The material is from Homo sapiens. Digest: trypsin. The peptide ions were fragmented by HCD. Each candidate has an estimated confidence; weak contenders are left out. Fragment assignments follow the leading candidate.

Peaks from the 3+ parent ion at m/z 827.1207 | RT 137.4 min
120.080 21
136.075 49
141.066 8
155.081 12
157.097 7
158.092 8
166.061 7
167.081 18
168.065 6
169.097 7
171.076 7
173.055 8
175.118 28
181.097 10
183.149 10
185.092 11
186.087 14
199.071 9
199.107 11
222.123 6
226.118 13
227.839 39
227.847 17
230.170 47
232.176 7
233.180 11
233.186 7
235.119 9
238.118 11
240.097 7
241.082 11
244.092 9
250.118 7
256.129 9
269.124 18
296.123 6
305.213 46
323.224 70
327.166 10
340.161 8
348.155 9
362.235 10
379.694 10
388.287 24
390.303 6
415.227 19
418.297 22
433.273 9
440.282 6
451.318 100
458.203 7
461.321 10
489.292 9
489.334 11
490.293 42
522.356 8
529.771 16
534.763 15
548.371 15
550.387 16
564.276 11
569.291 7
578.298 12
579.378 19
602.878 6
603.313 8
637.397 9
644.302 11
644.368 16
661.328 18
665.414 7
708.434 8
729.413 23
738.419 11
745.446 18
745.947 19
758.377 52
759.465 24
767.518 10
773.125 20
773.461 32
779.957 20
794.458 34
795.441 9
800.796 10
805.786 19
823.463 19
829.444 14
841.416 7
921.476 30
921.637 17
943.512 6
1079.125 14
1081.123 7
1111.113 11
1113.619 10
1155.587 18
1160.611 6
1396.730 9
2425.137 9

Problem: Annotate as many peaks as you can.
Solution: 451.318 y1 +K(tmtpro); 522.356 y2 +A; 579.378 y3 +G; 823.463 y5 +PM(ox); 418.297 b1 +(tmtpro)-L; 489.334 b2 +A; 921.637 b3 +K(tmtpro); 461.321 b3²⁺; 602.878 b6²⁺ +PGE; 745.446 b9²⁺ +GLD; 759.465 y5-CH4SO; 779.957 b10-H3PO4²⁺; 390.303 a1; 794.458 precursor-H3PO4³⁺; 805.786 precursor-CH4SO³⁺; 305.213 whole tag; 745.947 b9²⁺+i

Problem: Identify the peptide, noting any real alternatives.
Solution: (tmtpro)-LAK(tmtpro)PGEGLDS(ph)PM(ox)GAK(tmtpro)
Estimated confidence: 0.99
Runners-up: nothing close

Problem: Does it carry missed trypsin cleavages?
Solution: None were missed.

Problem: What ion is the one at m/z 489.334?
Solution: m/z 489.334 is labelled b2, which refers to the first 2 residues (LA), charge 1+.

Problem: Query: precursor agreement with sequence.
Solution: The mass error is +1.1 ppm, as the calculated m/z is 827.1198.